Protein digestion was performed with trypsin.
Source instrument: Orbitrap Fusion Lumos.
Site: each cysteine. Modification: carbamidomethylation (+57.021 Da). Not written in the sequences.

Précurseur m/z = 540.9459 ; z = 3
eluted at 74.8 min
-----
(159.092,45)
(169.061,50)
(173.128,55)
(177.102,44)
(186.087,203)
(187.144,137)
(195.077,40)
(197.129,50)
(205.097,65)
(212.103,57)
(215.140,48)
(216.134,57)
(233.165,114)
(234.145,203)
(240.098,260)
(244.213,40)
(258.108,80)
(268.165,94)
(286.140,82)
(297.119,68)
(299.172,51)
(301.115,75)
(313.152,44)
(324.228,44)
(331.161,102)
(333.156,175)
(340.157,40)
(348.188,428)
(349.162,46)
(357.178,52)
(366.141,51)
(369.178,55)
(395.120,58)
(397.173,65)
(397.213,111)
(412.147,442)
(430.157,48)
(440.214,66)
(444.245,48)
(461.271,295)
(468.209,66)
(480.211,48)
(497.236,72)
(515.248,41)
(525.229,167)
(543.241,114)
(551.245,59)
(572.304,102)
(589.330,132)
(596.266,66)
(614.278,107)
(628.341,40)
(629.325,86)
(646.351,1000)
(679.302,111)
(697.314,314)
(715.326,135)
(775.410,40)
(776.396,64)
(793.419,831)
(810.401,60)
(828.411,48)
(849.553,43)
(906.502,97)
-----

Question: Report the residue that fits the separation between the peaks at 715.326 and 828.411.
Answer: The difference is 113.085, which corresponds to leucine or isoleucine (L/I), residue mass 113.084.

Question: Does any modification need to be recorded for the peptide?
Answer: Modifications to report: none.

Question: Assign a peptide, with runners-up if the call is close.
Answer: EQGDLATLFGQINSK
Est. probability: 99%

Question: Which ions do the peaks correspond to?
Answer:
177.102,internal-FG-28
186.087,internal-QG
187.144,internal-TL-28
197.129,internal-TL-18
205.097,internal-FG
215.140,internal-TL
216.134,y2-18
234.145,y2
240.098,b2-18
258.108,b2
286.140,internal-GDL
297.119,b3-18
299.172,internal-GQI
301.115,internal-QGD
331.161,y3-17
333.156,internal-FGQ
348.188,y3
357.178,internal-GDLA
397.213,y7^2
412.147,b4-18
430.157,b4
444.245,y4-17
461.271,y4
515.248,a5
525.229,b5-18
543.241,b5
572.304,y5-17
589.330,y5
596.266,b6-18
614.278,b6
628.341,y6-18
629.325,y6-17
646.351,y6
697.314,b7-18
715.326,b7
775.410,y7-18
776.396,y7-17
793.419,y7
810.401,b8-18
828.411,b8
906.502,y8

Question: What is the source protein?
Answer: Calponin homology domain protein, putative (EHI_199000, C4LWU6), residues 309 to 323.

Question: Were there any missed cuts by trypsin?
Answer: No missed sites.